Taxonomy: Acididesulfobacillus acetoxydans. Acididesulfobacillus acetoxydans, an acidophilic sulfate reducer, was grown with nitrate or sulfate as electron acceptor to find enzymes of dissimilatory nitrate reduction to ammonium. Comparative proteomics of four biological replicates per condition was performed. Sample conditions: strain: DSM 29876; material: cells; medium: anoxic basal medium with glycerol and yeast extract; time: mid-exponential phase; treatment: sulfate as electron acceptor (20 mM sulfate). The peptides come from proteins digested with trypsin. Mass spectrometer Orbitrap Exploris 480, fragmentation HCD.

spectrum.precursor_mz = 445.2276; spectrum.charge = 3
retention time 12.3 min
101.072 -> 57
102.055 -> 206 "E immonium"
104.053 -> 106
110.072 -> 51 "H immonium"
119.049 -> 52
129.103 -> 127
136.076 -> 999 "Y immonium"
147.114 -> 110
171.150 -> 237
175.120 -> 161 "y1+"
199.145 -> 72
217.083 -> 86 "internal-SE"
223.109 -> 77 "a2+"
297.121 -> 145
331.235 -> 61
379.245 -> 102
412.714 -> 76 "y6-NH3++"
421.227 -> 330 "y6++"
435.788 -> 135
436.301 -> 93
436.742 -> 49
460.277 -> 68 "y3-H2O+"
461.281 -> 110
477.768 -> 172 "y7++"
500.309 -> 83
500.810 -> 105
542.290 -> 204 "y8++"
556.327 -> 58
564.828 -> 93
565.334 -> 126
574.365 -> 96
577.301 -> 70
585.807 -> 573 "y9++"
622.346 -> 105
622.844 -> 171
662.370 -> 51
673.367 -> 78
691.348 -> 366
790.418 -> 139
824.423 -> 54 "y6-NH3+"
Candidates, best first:
  YSEIPEHFRR (99%)
Mods: none | Molecular formula: C60H88N18O17 | Error: +2.6 ppm | Share of listed intensity explained: 51% | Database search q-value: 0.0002 | Precursor neutral mass: 1332.661 Da | Residues whose order the peaks leave open: P5-R9